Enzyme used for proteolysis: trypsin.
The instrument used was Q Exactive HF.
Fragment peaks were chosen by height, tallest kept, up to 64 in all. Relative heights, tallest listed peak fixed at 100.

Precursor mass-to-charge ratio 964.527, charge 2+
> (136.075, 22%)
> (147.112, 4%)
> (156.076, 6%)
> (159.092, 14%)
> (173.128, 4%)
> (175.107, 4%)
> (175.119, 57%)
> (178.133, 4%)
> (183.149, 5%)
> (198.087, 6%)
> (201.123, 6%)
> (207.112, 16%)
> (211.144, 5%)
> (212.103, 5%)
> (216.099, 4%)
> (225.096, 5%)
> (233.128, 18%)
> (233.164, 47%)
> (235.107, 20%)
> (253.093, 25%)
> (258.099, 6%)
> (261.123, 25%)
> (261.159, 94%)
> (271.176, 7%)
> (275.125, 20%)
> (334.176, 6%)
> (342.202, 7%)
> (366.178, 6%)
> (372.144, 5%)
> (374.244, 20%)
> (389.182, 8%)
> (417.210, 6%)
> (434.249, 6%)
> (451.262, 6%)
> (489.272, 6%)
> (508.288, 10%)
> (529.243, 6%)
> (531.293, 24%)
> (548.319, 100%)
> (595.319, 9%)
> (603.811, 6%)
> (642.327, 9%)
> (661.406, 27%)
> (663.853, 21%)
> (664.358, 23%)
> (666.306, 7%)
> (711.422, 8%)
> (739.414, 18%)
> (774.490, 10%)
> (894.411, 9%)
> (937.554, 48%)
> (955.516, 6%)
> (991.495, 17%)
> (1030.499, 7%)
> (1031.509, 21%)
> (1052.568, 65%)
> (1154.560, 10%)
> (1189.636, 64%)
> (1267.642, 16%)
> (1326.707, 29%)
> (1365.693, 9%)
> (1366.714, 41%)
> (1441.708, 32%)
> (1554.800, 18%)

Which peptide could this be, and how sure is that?
LFILDHHDYLIPYLR (confidence 99%)

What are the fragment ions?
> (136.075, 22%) Y immonium
> (147.112, 4%) ?
> (156.076, 6%) ?
> (159.092, 14%) ?
> (173.128, 4%) ?
> (175.107, 4%) ?
> (175.119, 57%) y1
> (178.133, 4%) ?
> (183.149, 5%) int IP-CO
> (198.087, 6%) ?
> (201.123, 6%) ?
> (207.112, 16%) ?
> (211.144, 5%) int IP
> (212.103, 5%) ?
> (216.099, 4%) ?
> (225.096, 5%) int DH-CO
> (233.128, 18%) int PY-CO
> (233.164, 47%) a2
> (235.107, 20%) ?
> (253.093, 25%) int DH
> (258.099, 6%) ?
> (261.123, 25%) int PY
> (261.159, 94%) b2
> (271.176, 7%) y2-NH3
> (275.125, 20%) int HH
> (334.176, 6%) ?
> (342.202, 7%) int ILD
> (366.178, 6%) int LDH
> (372.144, 5%) ?
> (374.244, 20%) b3
> (389.182, 8%) ?
> (417.210, 6%) ?
> (434.249, 6%) ?
> (451.262, 6%) y3
> (489.272, 6%) int FILD
> (508.288, 10%) ?
> (529.243, 6%) int HDYL
> (531.293, 24%) y4-NH3
> (548.319, 100%) y4
> (595.319, 9%) y9++
> (603.811, 6%) ?
> (642.327, 9%) ?
> (661.406, 27%) y5
> (663.853, 21%) y10++
> (664.358, 23%) y10++ M+1
> (666.306, 7%) ?
> (711.422, 8%) a6
> (739.414, 18%) b6
> (774.490, 10%) y6
> (894.411, 9%) ?
> (937.554, 48%) y7
> (955.516, 6%) prec-H2O++
> (991.495, 17%) b8
> (1030.499, 7%) ?
> (1031.509, 21%) ?
> (1052.568, 65%) y8
> (1154.560, 10%) b9
> (1189.636, 64%) y9
> (1267.642, 16%) b10
> (1326.707, 29%) y10
> (1365.693, 9%) ?
> (1366.714, 41%) ?
> (1441.708, 32%) y11
> (1554.800, 18%) y12

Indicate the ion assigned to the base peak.
Ion: y4. m/z: 548.319. Corresponds to the last 4 residues (PYLR), charge 1+.